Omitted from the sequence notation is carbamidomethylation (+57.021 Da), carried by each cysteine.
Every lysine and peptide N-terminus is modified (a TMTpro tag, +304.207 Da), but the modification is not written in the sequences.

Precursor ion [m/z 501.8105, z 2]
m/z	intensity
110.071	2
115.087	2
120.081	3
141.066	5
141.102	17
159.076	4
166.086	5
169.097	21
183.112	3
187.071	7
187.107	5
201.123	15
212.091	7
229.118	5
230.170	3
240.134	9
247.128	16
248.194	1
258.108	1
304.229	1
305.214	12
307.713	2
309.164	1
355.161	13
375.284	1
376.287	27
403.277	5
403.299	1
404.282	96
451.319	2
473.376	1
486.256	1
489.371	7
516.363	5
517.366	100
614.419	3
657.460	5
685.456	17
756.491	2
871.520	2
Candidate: VIPAADL (prob. 99%)
Molecular formula: C40[13C]7H80N8[15N]2O13
Monoisotopic mass: 1001.6082 Da
Precursor error: -1.7 ppm
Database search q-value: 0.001
Neutral mass: 1001.606 Da
Cleavage: one end was not made by the enzyme
Annotated peaks: 141.102 internal-PA-CO, 159.076 internal-AD-CO, 169.097 internal-PA, 187.071 internal-AD, 229.118 y2-H2O, 240.134 internal-PAA, 247.128 y2, 258.108 internal-AAD, 305.214 intact tag, 355.161 internal-PAAD, 376.287 a1, 404.282 b1, 486.256 y5, 489.371 a2, 517.366 b2, 614.419 b3, 657.460 a4, 685.456 b4, 756.491 b5, 871.520 b6

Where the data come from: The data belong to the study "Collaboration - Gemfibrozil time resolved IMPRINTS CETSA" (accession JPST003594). The sample is from Homo sapiens. Sample details: strain: PC3; fraction: 8. The protein sample was treated with trypsin for digestion. MS2 spectra: HCD, acquired on Q Exactive.